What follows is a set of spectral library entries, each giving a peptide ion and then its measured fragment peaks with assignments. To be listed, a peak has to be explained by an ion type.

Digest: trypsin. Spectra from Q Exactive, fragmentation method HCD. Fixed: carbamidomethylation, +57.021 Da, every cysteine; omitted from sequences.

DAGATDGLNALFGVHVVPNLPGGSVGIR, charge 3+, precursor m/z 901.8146
187.071 23 b2
197.129 10 internal VP
212.102 11 internal PN
228.134 18 internal LN
244.093 79 b3
287.135 13 a4
315.130 31 b4
318.180 9 internal LFG
325.187 10 internal PNL
371.713 12 y8++
398.164 10 b5-H2O
416.177 11 b5
533.803 9 y11++
742.422 51 y8
852.982 17 y17++
909.524 21 y18++
945.045 15 y19++
1002.064 44 y20++
1058.618 10 y21++
1066.601 100 y11
1087.117 44 y22++
1144.630 46 y23++
1165.672 32 y12
1195.156 64 y24++
1264.743 13 y13
1401.801 16 y14
1539.883 13 y16-H2O
Confidence: near certain, 99%